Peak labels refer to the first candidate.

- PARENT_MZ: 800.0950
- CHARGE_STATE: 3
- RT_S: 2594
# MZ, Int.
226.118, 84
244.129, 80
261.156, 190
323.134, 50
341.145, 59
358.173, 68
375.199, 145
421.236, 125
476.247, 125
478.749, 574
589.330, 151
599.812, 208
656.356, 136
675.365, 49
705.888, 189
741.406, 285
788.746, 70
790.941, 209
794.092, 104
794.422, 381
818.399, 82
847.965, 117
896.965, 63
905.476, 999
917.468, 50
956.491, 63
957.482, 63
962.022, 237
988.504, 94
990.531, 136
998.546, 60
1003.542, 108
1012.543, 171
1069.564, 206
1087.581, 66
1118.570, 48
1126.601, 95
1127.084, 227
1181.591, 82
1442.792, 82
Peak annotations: y2 +NK 261.16 | y3 +N 375.20 | y4 +T 476.25 | y5 +L 589.33 | y7 +ND 818.40 | y8 +V 917.47 | y9 +A 988.50 | y10 +V 1087.58 | y13 +LEI 1442.79 | b8^2 421.24 | b9 +D 956.49 | b9^2 478.75 | b11^2 +LE 599.81 | b12^2 +I 656.36 | b13^2 +V 705.89 | b14^2 +A 741.41 | b15^2 +V 790.94 | b16^2 +N 847.97 | b17^2 +D 905.48 | b18^2 +L 962.02 | b19^2 +T 1012.54 | y2-NH3 244.13 | y3-NH3 358.17 | b11-NH3 1181.59 | b17-NH3^2 896.97 | b19-H2O^2 1003.54 | precursor-H2O^3 794.09 | precursor-NH3^3 794.42
Leading candidate: ALAASRRDDLEIVAVNDLTNNK
P(correct): 0.99
Modified residues: none | Chemical formula: C100H172N32O36 | Theoretical neutral mass: 2397.2612 Da | Precursor error: +0.8 ppm | Share of listed intensity explained: 82% | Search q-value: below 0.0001 | Protein: Glyceraldehyde-3-phosphate dehydrogenase A (gapA, Q0RH05) | Location: 20-41 | Order taken from the database: A1-D8, L10-E11, N21-K22

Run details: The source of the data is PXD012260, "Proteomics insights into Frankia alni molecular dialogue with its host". Material from Frankia alni ACN14a was analysed. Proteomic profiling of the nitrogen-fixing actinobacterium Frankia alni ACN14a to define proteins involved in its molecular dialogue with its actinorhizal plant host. Sample conditions: strain: ACN14a. Proteins were proteolysed with trypsin. Mass spectrometer: Q Exactive.